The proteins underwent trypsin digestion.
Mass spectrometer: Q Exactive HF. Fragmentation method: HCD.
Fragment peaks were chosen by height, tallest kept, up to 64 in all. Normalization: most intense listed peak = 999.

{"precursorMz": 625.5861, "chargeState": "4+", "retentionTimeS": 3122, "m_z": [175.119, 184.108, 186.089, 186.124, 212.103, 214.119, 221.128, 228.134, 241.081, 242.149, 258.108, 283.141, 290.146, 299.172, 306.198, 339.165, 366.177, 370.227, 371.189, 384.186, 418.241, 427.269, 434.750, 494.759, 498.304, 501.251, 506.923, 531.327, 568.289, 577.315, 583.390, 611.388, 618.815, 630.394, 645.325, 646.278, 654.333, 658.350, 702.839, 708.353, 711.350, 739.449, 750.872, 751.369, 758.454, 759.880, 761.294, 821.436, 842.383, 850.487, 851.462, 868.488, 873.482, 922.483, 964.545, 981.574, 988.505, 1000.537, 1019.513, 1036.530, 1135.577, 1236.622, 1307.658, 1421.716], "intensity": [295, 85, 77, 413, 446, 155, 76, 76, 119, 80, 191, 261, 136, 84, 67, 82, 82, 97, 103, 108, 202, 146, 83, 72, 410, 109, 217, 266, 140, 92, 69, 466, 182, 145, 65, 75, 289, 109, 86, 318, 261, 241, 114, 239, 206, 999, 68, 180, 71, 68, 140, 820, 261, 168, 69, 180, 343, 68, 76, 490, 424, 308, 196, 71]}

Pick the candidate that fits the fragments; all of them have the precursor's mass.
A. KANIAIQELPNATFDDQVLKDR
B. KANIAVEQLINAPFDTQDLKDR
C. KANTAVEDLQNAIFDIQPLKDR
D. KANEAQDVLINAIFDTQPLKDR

Result: A, KANIAIQELPNATFDDQVLKDR. Compare the matched b and y ions: 28 for A, 6 for B, 4 for C and 4 for D.

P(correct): 0.99
Peak annotations:
175.119  y_1
184.108  internal PN-CO
186.089  internal AN
212.103  internal PN
228.134  internal NI
242.149  internal IQ
258.108  internal QE
283.141  internal PNA
290.146  y_2
299.172  internal ANI
306.198  b_6++
370.227  b_7++
384.186  internal PNAT
418.241  y_3
427.269  b_4
434.750  b_8++
494.759  y_8++
498.304  b_5
506.923  y_13+++
531.327  y_4
568.289  y_9++
583.390  a_6
611.388  b_6
618.815  y_10++
630.394  y_5
645.325  y_11-H2O++
654.333  y_11++
702.839  y_12-NH3++
711.350  y_12++
739.449  b_7
750.872  y_13-H2O++
751.369  y_13-NH3++
758.454  y_6
759.880  y_13++
850.487  b_8-H2O
851.462  b_8-NH3
868.488  b_8
873.482  y_7
964.545  b_9-NH3
981.574  b_9
988.505  y_8
1135.577  y_9
1236.622  y_10
1307.658  y_11
1421.716  y_12